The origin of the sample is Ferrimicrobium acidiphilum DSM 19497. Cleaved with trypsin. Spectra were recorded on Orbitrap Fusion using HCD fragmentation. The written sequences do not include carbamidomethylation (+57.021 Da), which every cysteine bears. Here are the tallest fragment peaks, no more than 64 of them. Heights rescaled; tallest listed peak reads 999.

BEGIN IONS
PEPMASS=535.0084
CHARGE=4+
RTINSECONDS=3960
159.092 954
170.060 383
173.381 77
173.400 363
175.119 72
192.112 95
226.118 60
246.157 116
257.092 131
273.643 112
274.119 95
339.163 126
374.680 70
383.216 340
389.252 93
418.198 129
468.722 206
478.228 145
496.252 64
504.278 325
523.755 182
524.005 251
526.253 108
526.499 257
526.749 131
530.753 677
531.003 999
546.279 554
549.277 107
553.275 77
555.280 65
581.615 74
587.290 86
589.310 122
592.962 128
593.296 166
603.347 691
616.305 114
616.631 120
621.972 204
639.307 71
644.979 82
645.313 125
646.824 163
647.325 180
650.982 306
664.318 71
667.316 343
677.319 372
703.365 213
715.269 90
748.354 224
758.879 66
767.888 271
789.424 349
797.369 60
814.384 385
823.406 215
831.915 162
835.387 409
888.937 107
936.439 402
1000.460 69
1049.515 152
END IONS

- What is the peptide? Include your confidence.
  WSSNQELDKLTSAMYHAR, probability 99%

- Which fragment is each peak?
  159.092  imm(W)
175.119  y(1)
192.112  y(3) 2+
246.157  y(2)
273.643  y(4) 2+
274.119  b(2)
339.163  y(5) 2+
374.680  y(6) 2+
383.216  y(3)
418.198  y(7) 2+
468.722  y(8) 2+
530.753  precursor-NH3 4+
531.003  precursor-NH3 4+ isotope
546.279  y(4)
589.310  y(10) 2+
592.962  y(15) 3+
593.296  y(15) 3+ isotope
621.972  y(16) 3+
646.824  y(11) 2+
647.325  y(11) 2+ isotope
650.982  y(17) 3+
677.319  y(5)
703.365  y(12) 2+
715.269  b(6)-NH3
748.354  y(6)
758.879  y(13)-H2O 2+
767.888  y(13) 2+
823.406  y(14)-NH3 2+
831.915  y(14) 2+
835.387  y(7)
888.937  y(15) 2+
936.439  y(8)
1049.515  y(9)